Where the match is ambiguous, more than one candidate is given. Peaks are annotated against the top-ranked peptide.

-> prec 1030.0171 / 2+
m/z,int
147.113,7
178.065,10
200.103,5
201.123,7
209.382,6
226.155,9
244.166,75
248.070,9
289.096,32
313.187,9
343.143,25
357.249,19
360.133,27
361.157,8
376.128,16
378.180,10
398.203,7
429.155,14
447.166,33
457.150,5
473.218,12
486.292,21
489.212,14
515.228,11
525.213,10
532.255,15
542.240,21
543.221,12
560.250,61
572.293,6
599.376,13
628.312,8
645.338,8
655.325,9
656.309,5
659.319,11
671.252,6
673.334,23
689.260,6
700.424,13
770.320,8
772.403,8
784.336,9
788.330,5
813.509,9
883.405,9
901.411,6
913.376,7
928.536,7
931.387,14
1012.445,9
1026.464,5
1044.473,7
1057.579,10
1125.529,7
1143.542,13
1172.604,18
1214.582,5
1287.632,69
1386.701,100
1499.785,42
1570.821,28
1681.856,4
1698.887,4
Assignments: 147.113 y1; 244.166 y2; 357.249 y3; 486.292 y4; 599.376 y5; 700.424 y6; 813.509 y7; 928.536 y8; 1057.579 y9; 1172.604 y10; 1287.632 y11; 1386.701 y12; 1499.785 y13; 1570.821 y14; 1698.887 y15; 201.123 b2; 361.157 b3; 489.212 b4; 560.250 b5; 673.334 b6; 772.403 b7; 226.155 y2-H2O; 1681.856 y15-NH3; 343.143 b3-H2O; 542.240 b5-H2O; 543.221 b5-NH3; 655.325 b6-H2O; 656.309 b6-NH3; 532.255 a5; 645.338 a6; 200.103 QA internal; 248.070 SC[Carbamidomethyl] internal; 289.096 C[Carbamidomethyl]Q internal; 313.187 QAI internal; 360.133 C[Carbamidomethyl]QA internal; 376.128 SC[Carbamidomethyl]Q internal; 447.166 SC[Carbamidomethyl]QA internal; 473.218 C[Carbamidomethyl]QAI internal
Possible sequences: {"LSC[Carbamidomethyl]QAIVDDEDLTIEIPK": "very strong"}
Elemental formula: C88H147N21O33S; Theoretical neutral mass: 2058.0191 Da; Error: +0.3 ppm; Matched intensity: 79%; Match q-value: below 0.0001; Protein: 2Fe-2S ferredoxin (fdx, Q0KCG6); Location: 85-102; Protein's organism: Cupriavidus necator; Observed mass: 2058.020 Da; Order not fixed by the main ion series: L1-S2

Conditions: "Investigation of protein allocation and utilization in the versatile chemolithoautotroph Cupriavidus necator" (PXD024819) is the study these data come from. The specimen is from Cupriavidus necator H16. Experimental condition: strain: H16 (DSM 428); genome: GCA_000009285.2; material: whole cells; setting: chemostat steady state; medium: minimal medium, ammonium limitation (fructose carbon source); dilution rate: 0.20 per hour. Digestion protease: trypsin. Instrument: Q Exactive HF (fragmentation by HCD).